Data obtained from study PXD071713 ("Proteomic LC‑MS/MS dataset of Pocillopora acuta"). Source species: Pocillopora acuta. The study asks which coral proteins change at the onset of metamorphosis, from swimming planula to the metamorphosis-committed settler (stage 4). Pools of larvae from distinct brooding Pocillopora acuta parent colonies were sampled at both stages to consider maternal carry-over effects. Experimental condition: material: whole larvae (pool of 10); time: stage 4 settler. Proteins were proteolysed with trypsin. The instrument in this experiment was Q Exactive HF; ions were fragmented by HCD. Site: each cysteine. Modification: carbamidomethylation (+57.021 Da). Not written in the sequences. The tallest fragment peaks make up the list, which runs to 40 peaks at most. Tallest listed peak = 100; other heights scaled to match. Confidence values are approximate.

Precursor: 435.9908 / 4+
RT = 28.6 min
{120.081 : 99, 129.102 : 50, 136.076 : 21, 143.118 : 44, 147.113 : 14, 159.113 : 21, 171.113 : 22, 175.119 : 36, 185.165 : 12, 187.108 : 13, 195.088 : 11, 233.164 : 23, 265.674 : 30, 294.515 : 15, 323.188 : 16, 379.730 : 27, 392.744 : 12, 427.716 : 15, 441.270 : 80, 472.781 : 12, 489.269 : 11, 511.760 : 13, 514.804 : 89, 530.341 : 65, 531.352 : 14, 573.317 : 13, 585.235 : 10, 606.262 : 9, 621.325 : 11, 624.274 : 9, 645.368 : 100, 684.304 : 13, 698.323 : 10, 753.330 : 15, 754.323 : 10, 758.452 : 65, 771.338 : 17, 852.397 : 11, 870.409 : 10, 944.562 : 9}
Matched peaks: 175.12 = y1 +R | 530.34 = y5 | 265.67 = y5 2+ | 645.37 = y6 +D | 323.19 = y6 2+ | 758.45 = y7 +L | 379.73 = y7 2+ | 472.78 = y9 2+ +SV | 698.32 = b6 | 233.16 = a2 | 143.12 = int GL-CO | 159.11 = int VS-CO | 171.11 = int GL | 187.11 = int VS | 195.09 = int GH | 120.08 = Imm-F
ID: LFGHENVSVLDGGLKR
Probability: 0.90
Modified residues: none | Calculated mass: 1739.9319 Da | Error: +1.3 ppm | Explained intensity: 55% | Bond coverage: 6 of 15 | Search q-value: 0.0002